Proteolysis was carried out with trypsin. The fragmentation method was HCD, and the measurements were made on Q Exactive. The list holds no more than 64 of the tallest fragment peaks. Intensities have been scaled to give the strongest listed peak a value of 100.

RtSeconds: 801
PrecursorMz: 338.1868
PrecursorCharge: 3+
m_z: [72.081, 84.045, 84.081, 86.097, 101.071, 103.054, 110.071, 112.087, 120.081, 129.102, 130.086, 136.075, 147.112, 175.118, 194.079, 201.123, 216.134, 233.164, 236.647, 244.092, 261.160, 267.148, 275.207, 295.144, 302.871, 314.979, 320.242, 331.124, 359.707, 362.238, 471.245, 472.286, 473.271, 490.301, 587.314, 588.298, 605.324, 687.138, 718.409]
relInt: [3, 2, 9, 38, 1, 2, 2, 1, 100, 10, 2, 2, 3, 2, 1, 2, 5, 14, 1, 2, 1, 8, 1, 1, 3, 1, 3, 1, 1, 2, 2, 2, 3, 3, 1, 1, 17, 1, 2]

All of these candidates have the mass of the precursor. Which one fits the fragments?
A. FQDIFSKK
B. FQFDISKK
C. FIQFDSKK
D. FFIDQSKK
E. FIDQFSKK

Answer: D, FFIDQSKK. The matched b and y ions number 3 for A, 3 for B, 4 for C, 8 for D and 4 for E.

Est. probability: 99%
Explained peaks: imm F at 120.081; imm L/I at 86.097; y5 at 605.324; internal-FI-CO at 233.164; y1-H2O at 129.102; imm K-NH3 at 84.081; a2 at 267.148; internal-SK at 216.134; y1 at 147.112; y4 at 490.301; y4-NH3 at 473.271; y1-NH3 at 130.086; imm Q-NH3 at 84.045; y6 at 718.409; internal-DQ at 244.092; y3 at 362.238; y4-H2O at 472.286; y5-H2O at 587.314; internal-DQS at 331.124; y2 at 275.207; internal-FI at 261.160; y6^2+ at 359.707; y4-H2O^2+ at 236.647; imm Q at 101.071; b2 at 295.144; y5-NH3 at 588.298